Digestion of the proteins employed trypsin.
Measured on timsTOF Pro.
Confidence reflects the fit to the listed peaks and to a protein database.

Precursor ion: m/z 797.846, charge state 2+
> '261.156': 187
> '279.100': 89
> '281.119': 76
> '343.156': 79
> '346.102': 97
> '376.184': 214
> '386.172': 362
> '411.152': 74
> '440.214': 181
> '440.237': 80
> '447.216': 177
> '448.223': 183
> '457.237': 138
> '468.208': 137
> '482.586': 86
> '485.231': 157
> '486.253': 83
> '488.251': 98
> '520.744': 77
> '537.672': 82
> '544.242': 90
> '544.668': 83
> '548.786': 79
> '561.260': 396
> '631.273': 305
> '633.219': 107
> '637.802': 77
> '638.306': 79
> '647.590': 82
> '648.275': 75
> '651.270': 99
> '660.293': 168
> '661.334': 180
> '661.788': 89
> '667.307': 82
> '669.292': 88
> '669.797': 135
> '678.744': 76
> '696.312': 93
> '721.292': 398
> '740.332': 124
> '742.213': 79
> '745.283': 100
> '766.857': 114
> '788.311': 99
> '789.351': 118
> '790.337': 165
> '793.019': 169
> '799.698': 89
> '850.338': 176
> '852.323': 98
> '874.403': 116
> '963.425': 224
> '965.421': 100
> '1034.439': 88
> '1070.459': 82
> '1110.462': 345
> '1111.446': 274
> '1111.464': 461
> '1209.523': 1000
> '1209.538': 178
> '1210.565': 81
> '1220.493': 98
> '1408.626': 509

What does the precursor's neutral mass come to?
1593.677 Da, which is the difference m/z − 1.00728 multiplied by 2.

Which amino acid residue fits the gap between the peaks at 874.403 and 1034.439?
Spacing 160.036 -> cysteine (C) with carbamidomethylation, residue mass 160.031.

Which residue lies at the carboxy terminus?
Lysine, written K.

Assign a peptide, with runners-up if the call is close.
DAAQVM[Oxidation]LEC[Carbamidomethyl]NADGGK
Reliability: 99%

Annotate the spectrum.
261.16 y3+; 376.18 y4+; 386.17 b4+; 447.22 y5+; 468.21 b5-NH3+; 485.23 b5+; 544.24 y6-NH3+; 561.26 y6+; 660.29 y12-H2O++; 669.29 y12++; 669.80 y12++ iso1; 696.31 y13-NH3++; 721.29 y7+; 740.33 y14++; 850.34 y8+; 874.40 b8+; 963.43 y9+; 1034.44 b9+; 1110.46 y10+; 1111.46 y10+ iso1; 1209.52 y11+; 1408.63 y13+

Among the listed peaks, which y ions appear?
y3, y4, y5, y6, y7, y8, y9, y10, y11, y12, y13 and y14.

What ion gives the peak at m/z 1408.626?
m/z 1408.626 is labelled y13+, which refers to the last 13 residues (AQVMLECNADGGK), charge 1+.

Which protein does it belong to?
Uncharacterized protein (CCNA_00438, A0A0H3C5W5), residues 43 to 57; number of other genes with the same peptide: 1.

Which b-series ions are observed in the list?
b4, b5, b8 and b9.